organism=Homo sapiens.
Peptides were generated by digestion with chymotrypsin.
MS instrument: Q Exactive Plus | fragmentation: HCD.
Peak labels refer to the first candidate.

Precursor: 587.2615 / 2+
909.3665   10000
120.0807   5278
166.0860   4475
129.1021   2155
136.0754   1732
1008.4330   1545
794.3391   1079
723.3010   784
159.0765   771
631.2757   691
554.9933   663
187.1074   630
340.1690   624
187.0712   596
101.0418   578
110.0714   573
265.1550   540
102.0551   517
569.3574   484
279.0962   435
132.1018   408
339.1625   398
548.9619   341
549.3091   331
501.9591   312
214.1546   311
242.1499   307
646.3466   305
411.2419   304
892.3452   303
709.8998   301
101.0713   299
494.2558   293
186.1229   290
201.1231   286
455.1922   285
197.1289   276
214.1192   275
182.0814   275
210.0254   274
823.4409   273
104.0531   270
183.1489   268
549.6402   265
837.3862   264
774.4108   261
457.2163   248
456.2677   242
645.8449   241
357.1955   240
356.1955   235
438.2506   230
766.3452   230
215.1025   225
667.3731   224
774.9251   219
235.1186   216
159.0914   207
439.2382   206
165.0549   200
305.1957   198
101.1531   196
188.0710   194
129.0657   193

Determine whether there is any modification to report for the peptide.
No, none.

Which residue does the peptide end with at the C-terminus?
Phenylalanine (F)

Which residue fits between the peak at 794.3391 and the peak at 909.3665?
They sit 115.0274 apart, and that matches aspartate (D) (residue mass 115.0269).

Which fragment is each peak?
120.0807 is immonium F; 136.0754 is immonium Y; 159.0765 is a2; 166.0860 is y1; 187.0712 is b2; 187.1074 is int. DV-CO; 215.1025 is int. DV; 265.1550 is y2; 279.0962 is int. YD; 455.1922 is b8^2; 457.2163 is b4; 631.2757 is b6; 766.3452 is a7; 794.3391 is b7; 892.3452 is b8-NH3; 909.3665 is b8; 1008.4330 is b9

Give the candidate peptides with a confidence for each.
{"DANRSSYDVF": "high"}